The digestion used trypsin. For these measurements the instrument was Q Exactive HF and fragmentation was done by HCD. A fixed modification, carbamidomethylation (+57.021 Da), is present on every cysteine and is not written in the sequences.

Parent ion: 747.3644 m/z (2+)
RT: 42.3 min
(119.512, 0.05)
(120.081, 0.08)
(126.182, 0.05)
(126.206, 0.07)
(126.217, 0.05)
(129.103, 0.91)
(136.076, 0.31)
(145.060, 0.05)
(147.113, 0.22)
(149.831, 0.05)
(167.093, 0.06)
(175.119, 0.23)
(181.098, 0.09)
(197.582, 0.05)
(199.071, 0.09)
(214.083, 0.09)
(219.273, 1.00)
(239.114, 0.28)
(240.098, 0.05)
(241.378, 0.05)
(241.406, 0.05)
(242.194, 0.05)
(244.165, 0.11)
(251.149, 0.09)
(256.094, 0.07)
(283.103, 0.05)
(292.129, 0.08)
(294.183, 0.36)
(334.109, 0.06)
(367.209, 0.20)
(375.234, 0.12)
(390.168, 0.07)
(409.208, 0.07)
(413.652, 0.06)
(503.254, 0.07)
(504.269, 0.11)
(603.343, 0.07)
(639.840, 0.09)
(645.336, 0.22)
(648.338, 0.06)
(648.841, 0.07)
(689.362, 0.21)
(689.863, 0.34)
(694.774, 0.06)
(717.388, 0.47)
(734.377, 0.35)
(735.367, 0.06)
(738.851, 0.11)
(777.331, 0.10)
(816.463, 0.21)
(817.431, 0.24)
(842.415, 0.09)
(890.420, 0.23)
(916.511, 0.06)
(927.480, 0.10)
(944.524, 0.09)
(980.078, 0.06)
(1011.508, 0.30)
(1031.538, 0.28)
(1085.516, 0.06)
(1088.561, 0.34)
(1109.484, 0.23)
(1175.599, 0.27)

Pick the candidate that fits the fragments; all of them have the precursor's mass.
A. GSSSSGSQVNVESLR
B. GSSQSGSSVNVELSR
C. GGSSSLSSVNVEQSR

GSSSSGSQVNVESLR (A). Series b and y, matched ions: 12 for A, 8 for B and 2 for C.

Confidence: 99%
Identified fragments: y6+ 717.388 | y10+ 1088.561 | y9+ 1031.538 | y11+ 1175.599 | y1+ 175.119 | y7+ 816.463 | y3+ 375.234 | y4+ 504.269 | p-NH3++ 738.851 | b9+ 777.331 | y8-NH3+ 927.480 | b3-H2O+ 214.083 | y8+ 944.524 | y5+ 603.343 | b2+ 145.060